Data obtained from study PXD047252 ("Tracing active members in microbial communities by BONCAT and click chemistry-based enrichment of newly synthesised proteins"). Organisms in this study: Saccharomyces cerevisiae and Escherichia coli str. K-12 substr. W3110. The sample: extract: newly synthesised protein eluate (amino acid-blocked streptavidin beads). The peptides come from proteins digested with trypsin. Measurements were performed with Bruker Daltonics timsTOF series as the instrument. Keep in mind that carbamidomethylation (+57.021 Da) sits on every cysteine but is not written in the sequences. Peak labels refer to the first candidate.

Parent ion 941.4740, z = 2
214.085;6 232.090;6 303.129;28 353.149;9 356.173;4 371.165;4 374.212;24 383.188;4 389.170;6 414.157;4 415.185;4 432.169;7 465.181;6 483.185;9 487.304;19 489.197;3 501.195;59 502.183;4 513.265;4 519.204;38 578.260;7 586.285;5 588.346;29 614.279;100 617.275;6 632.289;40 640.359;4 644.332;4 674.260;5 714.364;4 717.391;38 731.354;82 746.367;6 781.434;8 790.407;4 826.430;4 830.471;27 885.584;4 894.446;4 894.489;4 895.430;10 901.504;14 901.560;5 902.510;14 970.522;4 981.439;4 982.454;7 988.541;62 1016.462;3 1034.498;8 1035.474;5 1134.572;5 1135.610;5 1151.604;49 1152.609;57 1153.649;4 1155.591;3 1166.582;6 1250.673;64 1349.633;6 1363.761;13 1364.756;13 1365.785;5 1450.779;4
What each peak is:
374.212 → y(3)
487.304 → y(4)
588.346 → y(5)
717.391 → y(6)
830.471 → y(7)
901.504 → y(8)
988.541 → y(9)
1151.604 → y(10)
1250.673 → y(11)
1363.761 → y(12)
1450.779 → y(13)
790.407 → y(14)++
232.090 → b(2)
303.129 → b(3)
432.169 → b(4)
519.204 → b(5)
632.289 → b(6)
731.354 → b(7)
981.439 → b(9)
970.522 → y(9)-H2O
1134.572 → y(10)-NH3
214.085 → b(2)-H2O
414.157 → b(4)-H2O
501.195 → b(5)-H2O
614.279 → b(6)-H2O
1034.498 → b(10)-H2O
902.510 → y(8) isotope
1152.609 → y(10) isotope
1364.756 → y(12) isotope
Interpretation: (carb)-STAESIVYSALETLAQR
How sure: probable
Chemical formula: C80H132N22O30
Monoisotopic mass: 1880.9480 Da
Precursor mass error: -7.7 ppm
Measured neutral mass: 1880.933 Da